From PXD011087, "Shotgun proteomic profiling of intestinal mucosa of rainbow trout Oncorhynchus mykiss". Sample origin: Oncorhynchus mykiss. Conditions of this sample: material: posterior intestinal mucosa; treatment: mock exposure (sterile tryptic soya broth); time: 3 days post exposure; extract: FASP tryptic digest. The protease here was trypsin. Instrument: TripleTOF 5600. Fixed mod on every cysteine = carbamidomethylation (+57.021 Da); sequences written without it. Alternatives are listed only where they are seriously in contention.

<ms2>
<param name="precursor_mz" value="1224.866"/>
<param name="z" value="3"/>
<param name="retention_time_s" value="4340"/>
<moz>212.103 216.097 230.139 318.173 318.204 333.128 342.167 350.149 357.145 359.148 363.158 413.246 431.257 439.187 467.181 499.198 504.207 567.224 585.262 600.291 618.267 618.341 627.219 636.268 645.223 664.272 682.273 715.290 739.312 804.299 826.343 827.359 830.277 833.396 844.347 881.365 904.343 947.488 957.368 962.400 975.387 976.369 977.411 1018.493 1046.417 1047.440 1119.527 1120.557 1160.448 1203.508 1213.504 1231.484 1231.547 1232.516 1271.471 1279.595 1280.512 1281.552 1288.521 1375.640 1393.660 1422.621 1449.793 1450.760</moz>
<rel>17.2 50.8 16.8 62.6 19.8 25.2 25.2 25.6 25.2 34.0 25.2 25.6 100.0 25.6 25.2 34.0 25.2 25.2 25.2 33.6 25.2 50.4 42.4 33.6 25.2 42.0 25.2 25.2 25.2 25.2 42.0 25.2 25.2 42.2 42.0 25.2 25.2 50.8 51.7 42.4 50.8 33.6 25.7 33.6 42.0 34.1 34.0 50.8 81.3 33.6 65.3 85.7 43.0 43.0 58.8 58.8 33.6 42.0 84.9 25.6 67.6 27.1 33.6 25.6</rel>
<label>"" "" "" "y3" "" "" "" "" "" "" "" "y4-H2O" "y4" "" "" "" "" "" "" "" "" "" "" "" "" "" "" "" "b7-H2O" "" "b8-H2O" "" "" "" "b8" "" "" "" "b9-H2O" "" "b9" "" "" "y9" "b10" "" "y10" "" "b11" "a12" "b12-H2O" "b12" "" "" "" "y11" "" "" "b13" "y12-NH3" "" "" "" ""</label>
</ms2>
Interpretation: HTGMGCLSMANAGPNTNGSQFFICTANTDWLNGK
Reliability: 90%
Modified residues: only the fixed ones; Formula: C154H234N46O51S4; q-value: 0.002; Neutral mass: 3671.576 Da